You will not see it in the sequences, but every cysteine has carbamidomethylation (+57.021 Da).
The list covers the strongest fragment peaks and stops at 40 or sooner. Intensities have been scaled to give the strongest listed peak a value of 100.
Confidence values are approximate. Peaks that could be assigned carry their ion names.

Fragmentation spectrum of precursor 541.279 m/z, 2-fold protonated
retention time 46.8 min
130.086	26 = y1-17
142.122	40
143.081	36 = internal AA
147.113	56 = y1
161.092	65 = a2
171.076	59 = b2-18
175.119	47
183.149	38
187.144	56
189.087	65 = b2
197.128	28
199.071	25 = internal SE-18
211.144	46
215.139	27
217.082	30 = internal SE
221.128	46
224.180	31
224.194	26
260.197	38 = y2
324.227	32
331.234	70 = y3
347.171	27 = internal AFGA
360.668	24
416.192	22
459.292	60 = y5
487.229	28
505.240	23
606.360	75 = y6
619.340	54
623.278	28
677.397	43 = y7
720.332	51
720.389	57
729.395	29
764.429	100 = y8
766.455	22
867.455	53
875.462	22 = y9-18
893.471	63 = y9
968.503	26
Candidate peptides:
  TSESAFGAAIK | very high, 99%
PTMs: none
Formula: C47H76N12O17
Cleavages seen: 8 of 10
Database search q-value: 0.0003
From protein: Protein transport protein Sec24-like At4g32640 family (KK1_008356, A0A151TQ51)
Residues: 621-631
Measured neutral mass: 1080.543 Da
Order not fixed by the main ion series: T1-S2, G7-A8

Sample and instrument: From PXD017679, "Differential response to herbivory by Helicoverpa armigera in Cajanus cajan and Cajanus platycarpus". Origin (species): Cajanus cajan. Proteins were subjected to digestion with trypsin. Acquisition instrument: Q Exactive HF.